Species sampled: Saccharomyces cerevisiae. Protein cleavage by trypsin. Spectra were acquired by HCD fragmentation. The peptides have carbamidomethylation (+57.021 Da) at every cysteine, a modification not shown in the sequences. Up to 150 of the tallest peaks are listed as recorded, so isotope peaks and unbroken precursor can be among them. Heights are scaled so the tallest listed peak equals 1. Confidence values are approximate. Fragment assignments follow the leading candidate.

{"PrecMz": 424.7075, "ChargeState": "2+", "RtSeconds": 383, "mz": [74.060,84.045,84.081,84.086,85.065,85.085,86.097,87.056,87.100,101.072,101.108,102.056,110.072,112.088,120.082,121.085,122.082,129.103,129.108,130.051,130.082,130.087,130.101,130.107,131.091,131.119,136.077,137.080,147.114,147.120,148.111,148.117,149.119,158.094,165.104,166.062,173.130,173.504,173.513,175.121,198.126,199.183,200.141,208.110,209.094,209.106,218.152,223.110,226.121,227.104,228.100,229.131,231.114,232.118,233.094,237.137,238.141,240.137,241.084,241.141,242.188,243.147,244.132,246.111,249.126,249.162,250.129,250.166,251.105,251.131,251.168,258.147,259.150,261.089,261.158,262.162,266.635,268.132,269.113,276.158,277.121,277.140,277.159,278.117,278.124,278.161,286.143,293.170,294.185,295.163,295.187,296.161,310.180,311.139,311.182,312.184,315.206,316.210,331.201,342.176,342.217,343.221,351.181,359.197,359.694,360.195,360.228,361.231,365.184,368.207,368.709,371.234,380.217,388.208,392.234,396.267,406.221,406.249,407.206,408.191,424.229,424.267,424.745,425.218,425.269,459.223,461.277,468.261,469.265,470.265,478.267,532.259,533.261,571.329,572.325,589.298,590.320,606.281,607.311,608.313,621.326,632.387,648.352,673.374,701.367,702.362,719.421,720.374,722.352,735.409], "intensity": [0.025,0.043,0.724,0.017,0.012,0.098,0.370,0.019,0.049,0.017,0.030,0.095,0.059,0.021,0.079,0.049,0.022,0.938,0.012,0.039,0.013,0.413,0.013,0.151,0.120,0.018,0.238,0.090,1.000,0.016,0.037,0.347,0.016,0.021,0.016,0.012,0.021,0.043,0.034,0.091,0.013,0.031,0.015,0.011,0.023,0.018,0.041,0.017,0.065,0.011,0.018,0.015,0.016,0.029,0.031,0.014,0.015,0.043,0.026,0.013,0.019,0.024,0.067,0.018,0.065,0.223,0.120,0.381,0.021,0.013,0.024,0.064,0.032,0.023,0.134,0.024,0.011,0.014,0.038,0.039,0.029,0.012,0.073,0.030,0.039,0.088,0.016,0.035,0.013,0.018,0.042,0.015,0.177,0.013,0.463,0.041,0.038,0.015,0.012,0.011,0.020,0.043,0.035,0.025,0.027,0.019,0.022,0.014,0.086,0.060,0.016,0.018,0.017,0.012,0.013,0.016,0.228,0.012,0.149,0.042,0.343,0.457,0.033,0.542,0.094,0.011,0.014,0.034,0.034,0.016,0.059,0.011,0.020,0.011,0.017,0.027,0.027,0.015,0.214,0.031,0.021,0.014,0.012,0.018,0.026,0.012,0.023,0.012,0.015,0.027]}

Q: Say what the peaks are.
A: 147.114 y1 +K, 218.152 y2 +A, 461.277 y4 +DK, 590.320 y5 +E, 130.051 b1 +(ac)-S, 129.103 y1-H2O, 130.087 y1-NH3, 200.141 y2-H2O, 351.181 y6-H2O++, 241.084 b2-H2O, 102.056 a1, 84.045 imm E-H2O, 84.081 imm K-NH3, 101.108 imm K, 85.085 imm K-NH3 isotope, 131.091 y1-NH3 isotope

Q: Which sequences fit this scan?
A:
1) (ac)-SEEDKAK (0.95)

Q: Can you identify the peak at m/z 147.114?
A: m/z 147.114 corresponds to y1, i.e. the last residue (K), charge 1+.

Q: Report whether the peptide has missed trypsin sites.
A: Yes; the enzyme missed 1, after K5.

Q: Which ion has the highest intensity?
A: The peak at m/z 147.114 belongs to y1, i.e. the last residue (K), charge 1+.

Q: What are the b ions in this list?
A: b1.